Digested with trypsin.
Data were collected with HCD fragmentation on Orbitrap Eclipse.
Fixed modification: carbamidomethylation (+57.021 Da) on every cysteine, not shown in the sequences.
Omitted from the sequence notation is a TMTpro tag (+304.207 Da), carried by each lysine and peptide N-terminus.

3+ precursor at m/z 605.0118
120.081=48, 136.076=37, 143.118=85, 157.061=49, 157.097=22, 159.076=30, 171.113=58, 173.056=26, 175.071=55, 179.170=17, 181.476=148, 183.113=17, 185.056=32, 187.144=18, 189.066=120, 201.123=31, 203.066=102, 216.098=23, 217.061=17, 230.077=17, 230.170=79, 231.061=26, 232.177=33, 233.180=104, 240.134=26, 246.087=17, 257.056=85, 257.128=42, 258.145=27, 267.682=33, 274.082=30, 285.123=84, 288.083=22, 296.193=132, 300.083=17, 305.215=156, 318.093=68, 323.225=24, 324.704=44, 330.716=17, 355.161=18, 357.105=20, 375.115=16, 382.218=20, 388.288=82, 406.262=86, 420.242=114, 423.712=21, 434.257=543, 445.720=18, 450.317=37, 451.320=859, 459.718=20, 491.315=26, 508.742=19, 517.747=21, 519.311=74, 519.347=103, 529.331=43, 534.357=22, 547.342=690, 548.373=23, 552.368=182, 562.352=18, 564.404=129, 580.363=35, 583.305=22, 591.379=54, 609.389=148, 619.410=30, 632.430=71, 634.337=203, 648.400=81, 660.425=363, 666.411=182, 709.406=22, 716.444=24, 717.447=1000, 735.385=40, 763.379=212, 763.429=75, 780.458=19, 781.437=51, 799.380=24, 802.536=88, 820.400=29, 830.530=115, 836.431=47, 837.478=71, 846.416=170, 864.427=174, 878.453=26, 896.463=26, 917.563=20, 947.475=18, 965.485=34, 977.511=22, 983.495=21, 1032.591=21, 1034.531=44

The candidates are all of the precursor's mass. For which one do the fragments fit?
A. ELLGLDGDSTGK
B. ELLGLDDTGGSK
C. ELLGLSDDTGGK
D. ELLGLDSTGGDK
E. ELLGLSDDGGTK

Candidate E.

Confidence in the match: 0.99
Ion assignments:
- 451.320: y1
- 552.368: y2
- 609.389: y3
- 666.411: y4
- 781.437: y5
- 896.463: y6
- 983.495: y7
- 434.257: b1
- 547.342: b2
- 660.425: b3
- 717.447: b4
- 830.530: b5
- 917.563: b6
- 1032.591: b7
- 534.357: y2-H2O
- 267.682: y2-H2O++
- 591.379: y3-H2O
- 296.193: y3-H2O++
- 648.400: y4-H2O
- 324.704: y4-H2O++
- 763.429: y5-H2O
- 382.218: y5-H2O++
- 878.453: y6-H2O
- 965.485: y7-H2O
- 529.331: b2-H2O
- 406.262: a1
- 519.347: a2
- 632.430: a3
- 802.536: a5
- 143.118: int. LG-CO
- 159.076: int. GT
- 171.113: int. LG
- 173.056: int. DG
- 175.071: int. SD-CO
- 183.113: int. LS-H2O
- 185.056: int. SD-H2O
- 201.123: int. LS
- 203.066: int. SD
- 216.098: int. GGT
- 230.077: int. DGG
- 231.061: int. DD
- 240.134: int. GLS-H2O
- 258.145: int. GLS
- 288.083: int. DDG
- 300.083: int. SDD-H2O
- 318.093: int. SDD
- 375.115: int. SDDG
- 305.215: intact tag